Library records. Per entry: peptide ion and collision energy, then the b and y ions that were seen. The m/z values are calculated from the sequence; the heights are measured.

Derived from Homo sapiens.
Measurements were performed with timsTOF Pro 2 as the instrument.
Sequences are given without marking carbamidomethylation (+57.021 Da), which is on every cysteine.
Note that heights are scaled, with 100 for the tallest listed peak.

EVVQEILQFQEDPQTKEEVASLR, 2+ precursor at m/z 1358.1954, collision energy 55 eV
545.341 = 100 = y5
585.288 = 53 = b5
698.372 = 67 = b6
939.515 = 45 = b8
1257.680 = 96 = y11
1458.711 = 49 = b12

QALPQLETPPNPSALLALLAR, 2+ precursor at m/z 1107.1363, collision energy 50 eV
313.187 = 100 = b3
359.240 = 66 = y3
472.324 = 59 = y4
538.298 = 76 = b5
543.361 = 35 = y5
651.382 = 40 = b6
656.445 = 53 = y6
769.529 = 48 = y7
780.425 = 62 = b7
881.473 = 60 = b8
978.525 = 51 = b9
1024.651 = 47 = y10
1189.621 = 33 = b11
1332.800 = 38 = y13
1373.706 = 25 = b13
1433.848 = 29 = y14

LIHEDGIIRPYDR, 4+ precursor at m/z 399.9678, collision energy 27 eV
227.175 = 41 = b2
410.227 = 100 = y6++
446.250 = 5 = b8++
453.209 = 37 = y3
466.769 = 61 = y7++
493.277 = 39 = b4
495.280 = 92 = y8++
550.262 = 46 = y4
552.793 = 83 = y9++
608.304 = 71 = b5
617.315 = 70 = y10++
665.325 = 42 = b6
685.844 = 69 = y11++
706.363 = 50 = y5
742.386 = 52 = y12++

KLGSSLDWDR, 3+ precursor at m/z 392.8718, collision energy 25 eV
290.146 = 78 = y2
299.208 = 45 = b3
473.272 = 66 = b5
476.225 = 96 = y3
586.356 = 62 = b6
591.252 = 100 = y4
701.383 = 44 = b7
704.336 = 38 = y5
878.400 = 32 = y7
935.422 = 5 = y8

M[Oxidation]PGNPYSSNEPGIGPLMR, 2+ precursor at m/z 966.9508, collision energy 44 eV
416.160 = 100 = b4
573.318 = 55 = y5
840.476 = 58 = y8
850.340 = 53 = b8
969.519 = 73 = y9
1360.584 = 34 = b13